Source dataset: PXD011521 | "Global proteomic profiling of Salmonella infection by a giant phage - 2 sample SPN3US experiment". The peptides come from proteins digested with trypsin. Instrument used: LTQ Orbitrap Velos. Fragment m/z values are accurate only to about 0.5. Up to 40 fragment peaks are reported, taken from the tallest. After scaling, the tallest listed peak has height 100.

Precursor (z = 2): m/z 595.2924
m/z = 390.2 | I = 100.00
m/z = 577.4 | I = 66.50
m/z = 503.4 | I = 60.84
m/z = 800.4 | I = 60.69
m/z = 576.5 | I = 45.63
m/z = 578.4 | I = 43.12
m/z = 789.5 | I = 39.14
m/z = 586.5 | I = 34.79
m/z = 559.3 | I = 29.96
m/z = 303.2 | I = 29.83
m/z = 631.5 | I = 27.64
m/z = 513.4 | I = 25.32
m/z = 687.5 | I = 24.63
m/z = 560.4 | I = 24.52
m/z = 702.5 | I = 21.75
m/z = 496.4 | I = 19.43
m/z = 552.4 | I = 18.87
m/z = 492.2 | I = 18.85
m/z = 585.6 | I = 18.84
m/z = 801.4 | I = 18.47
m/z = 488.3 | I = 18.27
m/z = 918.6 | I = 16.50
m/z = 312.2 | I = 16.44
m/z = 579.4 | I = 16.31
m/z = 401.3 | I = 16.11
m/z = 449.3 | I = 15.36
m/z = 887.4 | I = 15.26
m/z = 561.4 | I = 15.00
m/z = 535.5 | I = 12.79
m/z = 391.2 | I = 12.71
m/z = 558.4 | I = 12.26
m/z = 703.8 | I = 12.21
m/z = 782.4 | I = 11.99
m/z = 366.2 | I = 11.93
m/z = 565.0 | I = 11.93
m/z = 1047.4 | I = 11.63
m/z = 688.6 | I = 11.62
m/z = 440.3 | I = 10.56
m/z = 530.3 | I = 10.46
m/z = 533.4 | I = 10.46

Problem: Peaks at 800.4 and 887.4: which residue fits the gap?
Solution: The spacing of 87.0 matches serine (S), whose residue mass is 87.0.

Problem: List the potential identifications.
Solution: AAEESAQISQR
Confidence: 0.99

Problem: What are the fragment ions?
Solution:
y3 390.2
y4 503.4
b8 800.4
y7 789.5
precursor-H2O 2+ 586.5
b6 559.3
y2 303.2
y5 631.5
b7 687.5
y6 702.5
b8 isotope 801.4
b5 488.3
y8 918.6
b4 401.3
b9 887.4
y3 isotope 391.2
b8-H2O 782.4
y9 1047.4
b7 isotope 688.6

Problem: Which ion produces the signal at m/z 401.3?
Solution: The peak at m/z 401.3 comes from b4, that is, the first 4 residues (AAEE), charge 1+.